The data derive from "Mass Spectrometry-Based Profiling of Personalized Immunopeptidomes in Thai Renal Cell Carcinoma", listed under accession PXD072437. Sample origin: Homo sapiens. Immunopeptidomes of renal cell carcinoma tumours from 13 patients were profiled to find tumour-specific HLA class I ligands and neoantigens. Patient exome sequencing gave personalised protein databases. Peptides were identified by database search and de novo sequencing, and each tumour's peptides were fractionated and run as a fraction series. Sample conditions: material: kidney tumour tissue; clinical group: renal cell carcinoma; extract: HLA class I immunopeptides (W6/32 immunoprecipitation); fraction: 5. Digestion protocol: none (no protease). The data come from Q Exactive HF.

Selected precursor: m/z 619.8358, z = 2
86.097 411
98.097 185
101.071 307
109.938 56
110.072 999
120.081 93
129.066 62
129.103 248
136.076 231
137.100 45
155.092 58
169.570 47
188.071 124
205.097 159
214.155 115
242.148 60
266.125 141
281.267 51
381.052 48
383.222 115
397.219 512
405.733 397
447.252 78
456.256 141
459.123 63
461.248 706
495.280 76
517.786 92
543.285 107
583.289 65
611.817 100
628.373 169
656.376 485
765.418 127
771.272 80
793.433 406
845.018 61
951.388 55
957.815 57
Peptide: RAIDSIHQLW (confidence 99%)
PTMs: none; Chemical formula: C56H87N17O15; Precursor mass error: +0.2 ppm; Intensity explained: 67%; Backbone bonds with an ion: 6 of 9; Organism: Homo sapiens; Precursor neutral mass: 1237.657 Da; Residues the ladder does not order: R1-D4
Assignments:
m/z 205.097: y1
m/z 583.289: y4
m/z 456.256: b4
m/z 543.285: b5
m/z 656.376: b6
m/z 793.433: b7
m/z 397.219: b7(2+)
m/z 461.248: b8(2+)
m/z 517.786: b9(2+)
m/z 628.373: a6
m/z 214.155: int. QL-CO
m/z 242.148: int. QL
m/z 266.125: int. HQ
m/z 86.097: immonium L/I
m/z 101.071: immonium Q
m/z 110.072: immonium H